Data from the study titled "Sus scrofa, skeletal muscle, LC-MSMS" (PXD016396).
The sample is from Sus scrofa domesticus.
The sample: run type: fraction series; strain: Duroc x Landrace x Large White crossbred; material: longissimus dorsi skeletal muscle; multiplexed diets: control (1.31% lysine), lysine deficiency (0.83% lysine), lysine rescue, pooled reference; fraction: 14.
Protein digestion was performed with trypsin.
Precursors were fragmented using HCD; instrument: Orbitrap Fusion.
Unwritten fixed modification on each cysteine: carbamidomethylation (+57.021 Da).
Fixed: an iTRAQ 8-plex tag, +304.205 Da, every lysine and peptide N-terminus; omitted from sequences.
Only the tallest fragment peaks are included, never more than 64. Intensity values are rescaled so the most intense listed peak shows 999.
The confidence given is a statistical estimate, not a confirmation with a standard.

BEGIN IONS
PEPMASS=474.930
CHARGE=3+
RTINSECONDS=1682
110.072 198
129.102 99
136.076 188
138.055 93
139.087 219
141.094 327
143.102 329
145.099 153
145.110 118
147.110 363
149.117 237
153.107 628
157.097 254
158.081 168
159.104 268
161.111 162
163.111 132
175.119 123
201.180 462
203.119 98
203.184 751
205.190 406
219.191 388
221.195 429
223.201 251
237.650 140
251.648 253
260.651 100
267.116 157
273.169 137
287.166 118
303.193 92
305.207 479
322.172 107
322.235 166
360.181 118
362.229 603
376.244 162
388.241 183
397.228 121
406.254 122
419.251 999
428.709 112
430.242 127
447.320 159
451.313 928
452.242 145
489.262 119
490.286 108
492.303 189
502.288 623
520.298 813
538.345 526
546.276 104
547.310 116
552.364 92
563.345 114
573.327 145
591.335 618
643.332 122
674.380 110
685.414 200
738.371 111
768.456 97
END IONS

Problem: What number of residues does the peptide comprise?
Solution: The peptide is 7 residues long.

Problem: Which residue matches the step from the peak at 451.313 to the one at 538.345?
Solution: The gap is 87.032, which matches serine (S), residue mass 87.032.

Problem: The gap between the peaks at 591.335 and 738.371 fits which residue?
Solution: Observed difference: 147.036. Matching residue: methionine (M) with oxidation. Residue mass: 147.035.

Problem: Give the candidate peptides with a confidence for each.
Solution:
1) NTAM[+15.9949]FSK: 99%

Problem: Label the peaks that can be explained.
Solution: 305.21 (tag ion), 419.25 (b1), 451.31 (y1), 452.24 (y5++), 492.30 (a2), 502.29 (b2-H2O), 520.30 (b2), 538.35 (y2), 563.35 (a3), 573.33 (b3-H2O), 591.34 (b3), 685.41 (y3), 738.37 (b4)

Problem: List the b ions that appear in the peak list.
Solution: b1, b2, b3 and b4.